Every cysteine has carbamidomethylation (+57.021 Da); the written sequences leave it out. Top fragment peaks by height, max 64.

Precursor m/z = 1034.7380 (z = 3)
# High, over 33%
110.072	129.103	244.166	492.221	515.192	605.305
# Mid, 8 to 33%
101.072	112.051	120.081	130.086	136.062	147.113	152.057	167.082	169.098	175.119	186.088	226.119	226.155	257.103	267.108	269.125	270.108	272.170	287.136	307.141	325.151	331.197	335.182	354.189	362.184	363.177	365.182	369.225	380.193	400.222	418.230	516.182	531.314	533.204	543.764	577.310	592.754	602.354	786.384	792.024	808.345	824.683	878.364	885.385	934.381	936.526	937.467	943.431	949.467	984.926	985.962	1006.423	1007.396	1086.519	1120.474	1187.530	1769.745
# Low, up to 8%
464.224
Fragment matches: 147.113 [y1 +K]; 244.166 [y2 +P]; 331.197 [y3 +S]; 418.230 [y4 +S]; 531.314 [y5 +I]; 602.354 [y6 +A]; 592.754 [y10^2]; 186.088 [b2 +QG]; 287.136 [b3 +T]; 533.204 [b5 +MD]; 129.103 [y1-18]; 130.086 [y1-17]; 226.155 [y2-18]; 400.222 [y4-18]; 949.467 [y9-98]; 1086.519 [y10-98]; 543.764 [y10-98^2]; 934.381 [y17-98^2]; 269.125 [b3-18]; 270.108 [b3-17]; 515.192 [b5-18]; 516.182 [b5-17]; 1007.396 [b10-17]; 1120.474 [b11-17]; 101.072 [a1]; 226.119 [PGA internal]; 267.108 [HE internal]; 362.184 [HEL-18 internal]; 363.177 [PGAH internal]; 380.193 [HEL internal]; 492.221 [PGAHE internal]; 605.305 [PGAHEL internal]; 110.072 [immonium H]
Peptide: QGTMDPGAHELPGS[Phospho]DTEDHYS[Phospho]DAISSPK
Match probability: 55%
Lower-ranked matches: QGTMDPGAHELPGSDT[Phospho]EDHYS[Phospho]DAISSPK, 35%
The fragments leave the site open.
Taxon: Neurospora crassa; Observed mass: 3101.192 Da

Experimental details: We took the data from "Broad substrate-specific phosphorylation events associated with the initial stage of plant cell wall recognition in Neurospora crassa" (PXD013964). Sample: Neurospora crassa. Sample details: strain: FGSC 2489; genotype: wild type; medium: Vogel's salts, pre-grown on 2% sucrose; treatment: D-glucose; dose: 2 mM; time: 2 minute; extract: IMAC phosphopeptide enrichment. Proteolysis: trypsin. Tandem mass spectra were obtained on Q Exactive.